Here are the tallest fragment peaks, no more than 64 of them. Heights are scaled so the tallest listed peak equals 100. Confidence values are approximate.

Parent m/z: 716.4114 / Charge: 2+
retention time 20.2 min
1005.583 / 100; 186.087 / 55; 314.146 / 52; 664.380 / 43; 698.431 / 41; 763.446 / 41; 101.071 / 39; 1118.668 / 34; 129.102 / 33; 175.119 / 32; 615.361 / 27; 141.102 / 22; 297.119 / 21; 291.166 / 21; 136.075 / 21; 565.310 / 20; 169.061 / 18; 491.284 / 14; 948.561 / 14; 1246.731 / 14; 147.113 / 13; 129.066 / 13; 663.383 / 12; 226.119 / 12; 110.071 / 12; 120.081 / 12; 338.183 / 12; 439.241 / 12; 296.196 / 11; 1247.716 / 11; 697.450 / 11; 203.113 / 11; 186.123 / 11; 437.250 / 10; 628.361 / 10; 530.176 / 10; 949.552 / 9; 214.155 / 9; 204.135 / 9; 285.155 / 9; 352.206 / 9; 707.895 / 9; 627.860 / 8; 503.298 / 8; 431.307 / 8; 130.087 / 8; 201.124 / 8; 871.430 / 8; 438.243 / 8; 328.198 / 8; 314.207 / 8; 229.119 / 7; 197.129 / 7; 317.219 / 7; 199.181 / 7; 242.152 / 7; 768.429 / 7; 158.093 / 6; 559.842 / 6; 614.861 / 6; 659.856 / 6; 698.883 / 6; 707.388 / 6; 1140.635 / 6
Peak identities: y_1 = 175.119, y_2 = 338.183, y_3 = 437.250, y_4 = 565.310, y_5 = 664.380, y_6 = 763.446, y_7 = 948.561, y_8 = 1005.583, y_8²⁺ = 503.298, y_9 = 1118.668, y_9²⁺ = 559.842, y_10 = 1246.731, b_2 = 186.087, b_3 = 314.146, b_7 = 768.429, y_10-NH3²⁺ = 615.361, b_2-NH3 = 169.061, b_3-NH3 = 297.119, a_2 = 158.093, parent-NH3²⁺ = 707.895, int(QI-CO) = 214.155, int(QI) = 242.152, immonium Q = 101.071, immonium Y = 136.075
Best candidate: GQQIGK(cam)VVQVYR, fairly confident
PTMs: carbamidomethylation on K6; Elemental formula: C63H106N20O18; Calculated mass: 1430.7994 Da; Explained intensity: 57%; Cleavages seen: 10 of 11; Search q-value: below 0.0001; Measured neutral mass: 1430.808 Da; Order not fixed by the main ion series: G1-Q2

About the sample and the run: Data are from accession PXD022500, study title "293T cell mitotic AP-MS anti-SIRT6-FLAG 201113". This sample is of Homo sapiens origin. Sample conditions: strain: HEK293T; material: cells; treatment: paclitaxel (mitotic arrest); time: mitosis; medium: DMEM with 10% fetal bovine serum; extract: anti-FLAG immunoprecipitation, in-gel digest. Protease for the digest: trypsin. The measurements used Q Exactive HF as the mass spectrometer and HCD for fragmentation.